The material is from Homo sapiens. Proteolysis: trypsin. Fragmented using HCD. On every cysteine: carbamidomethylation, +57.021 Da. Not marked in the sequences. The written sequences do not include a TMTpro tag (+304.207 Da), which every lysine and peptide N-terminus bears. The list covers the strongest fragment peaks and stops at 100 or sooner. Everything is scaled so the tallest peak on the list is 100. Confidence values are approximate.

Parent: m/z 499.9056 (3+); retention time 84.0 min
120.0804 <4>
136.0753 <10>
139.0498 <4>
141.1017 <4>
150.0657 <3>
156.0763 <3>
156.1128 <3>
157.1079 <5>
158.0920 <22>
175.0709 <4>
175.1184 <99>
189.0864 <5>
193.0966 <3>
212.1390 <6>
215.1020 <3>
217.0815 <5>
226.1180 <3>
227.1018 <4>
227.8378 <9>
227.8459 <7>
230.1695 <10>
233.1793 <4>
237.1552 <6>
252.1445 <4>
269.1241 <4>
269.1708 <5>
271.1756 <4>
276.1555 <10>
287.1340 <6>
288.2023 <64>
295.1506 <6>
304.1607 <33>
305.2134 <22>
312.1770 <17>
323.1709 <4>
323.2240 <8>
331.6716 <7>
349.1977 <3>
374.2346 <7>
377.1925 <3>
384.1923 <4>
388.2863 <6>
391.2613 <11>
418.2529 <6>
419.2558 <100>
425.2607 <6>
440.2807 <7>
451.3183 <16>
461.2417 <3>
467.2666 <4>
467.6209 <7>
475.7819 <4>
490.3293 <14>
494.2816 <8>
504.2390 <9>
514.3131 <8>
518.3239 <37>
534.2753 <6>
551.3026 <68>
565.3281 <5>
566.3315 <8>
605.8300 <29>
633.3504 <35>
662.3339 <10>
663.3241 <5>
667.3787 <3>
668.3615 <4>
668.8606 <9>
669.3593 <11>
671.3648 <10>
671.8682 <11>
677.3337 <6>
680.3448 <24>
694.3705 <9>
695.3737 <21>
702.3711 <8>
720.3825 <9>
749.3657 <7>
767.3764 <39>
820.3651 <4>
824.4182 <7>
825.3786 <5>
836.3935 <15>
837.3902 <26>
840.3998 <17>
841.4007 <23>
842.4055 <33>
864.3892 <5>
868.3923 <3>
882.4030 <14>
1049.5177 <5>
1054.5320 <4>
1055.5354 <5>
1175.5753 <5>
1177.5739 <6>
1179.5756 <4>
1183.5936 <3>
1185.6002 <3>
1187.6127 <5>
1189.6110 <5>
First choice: NVDSEGS(ph)LHR (near certain)
PTMs: phosphorylation on S7
Formula: C52[13C]7H98N17[15N]2O24P
Monoisotopic mass: 1496.6945 Da
Error: +0.3 ppm
Share of listed intensity explained: 47%
Cleavages seen: 7 of 9
Order not shown by the fragments: E5-S7
Explained peaks: 175.1184 y1+, 312.1770 y2+, 425.2607 y3+, 419.2558 b1+, 518.3239 b2+, 633.3504 b3+, 720.3825 b4+, 157.1079 y1-H2O+, 158.0920 y1-NH3+, 295.1506 y2-NH3+, 494.2816 y4-H3PO4+, 551.3026 y5-H3PO4+, 276.1555 y5-H3PO4++, 680.3448 y6-H3PO4+, 767.3764 y7-H3PO4+, 384.1923 y7-H3PO4++, 882.4030 y8-H3PO4+, 702.3711 b4-H2O+, 391.2613 a1+, 490.3293 a2+, 189.0864 internal-SE-CO, 215.1020 internal-VD, 217.0815 internal-SE, 305.2134 intact tag